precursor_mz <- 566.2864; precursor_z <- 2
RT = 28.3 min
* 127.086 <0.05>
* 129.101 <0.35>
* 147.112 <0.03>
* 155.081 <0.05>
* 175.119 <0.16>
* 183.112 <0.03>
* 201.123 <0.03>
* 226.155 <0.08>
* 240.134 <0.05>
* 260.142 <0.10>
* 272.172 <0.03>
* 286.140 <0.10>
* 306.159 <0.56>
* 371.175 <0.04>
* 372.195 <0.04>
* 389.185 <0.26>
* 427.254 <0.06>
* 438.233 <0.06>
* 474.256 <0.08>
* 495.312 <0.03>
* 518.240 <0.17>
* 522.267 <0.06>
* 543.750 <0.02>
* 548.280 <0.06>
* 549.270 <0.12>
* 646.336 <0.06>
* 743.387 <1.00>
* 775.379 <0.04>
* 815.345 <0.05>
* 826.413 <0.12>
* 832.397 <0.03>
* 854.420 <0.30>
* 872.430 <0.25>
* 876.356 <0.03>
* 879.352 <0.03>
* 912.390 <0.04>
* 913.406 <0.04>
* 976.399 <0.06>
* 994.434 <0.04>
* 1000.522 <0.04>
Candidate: MKEPKPDMR 0.99
Modifications: none | Molecular formula: C47H82N14O14S2 | Matched intensity: 68% | Backbone bonds with an ion: 7 of 8 | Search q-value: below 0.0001 | Measured neutral mass: 1130.558 Da | Stretches of unproven order: P6-D7
Annotation:
* 127.086 <0.05> (?)
* 129.101 <0.35> (?)
* 147.112 <0.03> (?)
* 155.081 <0.05> (?)
* 175.119 <0.16> (y1)
* 183.112 <0.03> (?)
* 201.123 <0.03> (?)
* 226.155 <0.08> (int PK)
* 240.134 <0.05> (?)
* 260.142 <0.10> (b2)
* 272.172 <0.03> (?)
* 286.140 <0.10> (?)
* 306.159 <0.56> (y2)
* 371.175 <0.04> (b3-18)
* 372.195 <0.04> (y6^2)
* 389.185 <0.26> (b3)
* 427.254 <0.06> (?)
* 438.233 <0.06> (int PKPD)
* 474.256 <0.08> (?)
* 495.312 <0.03> (?)
* 518.240 <0.17> (y4)
* 522.267 <0.06> (?)
* 543.750 <0.02> (?)
* 548.280 <0.06> (?)
* 549.270 <0.12> (?)
* 646.336 <0.06> (y5)
* 743.387 <1.00> (y6)
* 775.379 <0.04> (?)
* 815.345 <0.05> (?)
* 826.413 <0.12> (b7)
* 832.397 <0.03> (?)
* 854.420 <0.30> (y7-18)
* 872.430 <0.25> (y7)
* 876.356 <0.03> (?)
* 879.352 <0.03> (?)
* 912.390 <0.04> (?)
* 913.406 <0.04> (?)
* 976.399 <0.06> (?)
* 994.434 <0.04> (?)
* 1000.522 <0.04> (y8)

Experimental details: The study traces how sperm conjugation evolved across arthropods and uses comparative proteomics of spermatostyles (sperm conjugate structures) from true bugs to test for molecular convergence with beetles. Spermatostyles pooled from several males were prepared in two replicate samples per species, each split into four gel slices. The protease used was trypsin. Instrument used: Orbitrap Fusion Lumos.